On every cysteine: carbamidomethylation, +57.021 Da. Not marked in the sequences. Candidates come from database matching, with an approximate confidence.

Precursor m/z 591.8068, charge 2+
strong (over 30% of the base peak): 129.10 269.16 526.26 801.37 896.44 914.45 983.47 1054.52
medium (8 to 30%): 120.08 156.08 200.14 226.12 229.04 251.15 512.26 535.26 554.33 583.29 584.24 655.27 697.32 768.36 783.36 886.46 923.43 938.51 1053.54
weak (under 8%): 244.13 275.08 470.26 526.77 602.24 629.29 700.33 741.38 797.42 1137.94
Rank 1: KAGEQDATIHL (confident)
Calculated mass: 1181.6041 Da
Precursor mass error: -4.2 ppm
Share of listed intensity explained: 59%
Backbone bonds with an ion: 8 of 10
Fragment annotation:
200.14 → b(2)
251.15 → y(2)-H2O
269.16 → y(2)
526.26 → b(10)++
554.33 → y(5)
583.29 → precursor-NH3++
629.29 → b(6)
700.33 → b(7)
783.36 → b(8)-H2O
797.42 → y(7)
801.37 → b(8)
886.46 → a(9)
896.44 → b(9)-H2O
914.45 → b(9)
983.47 → y(9)
1054.52 → y(10)

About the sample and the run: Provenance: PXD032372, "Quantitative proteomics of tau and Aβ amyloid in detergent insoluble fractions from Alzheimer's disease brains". Derived from Homo sapiens. Sample details: material: frontal cortex; clinical group: Alzheimer's disease. Protein cleavage by Lys-N. Spectra were recorded on Orbitrap Eclipse using HCD fragmentation.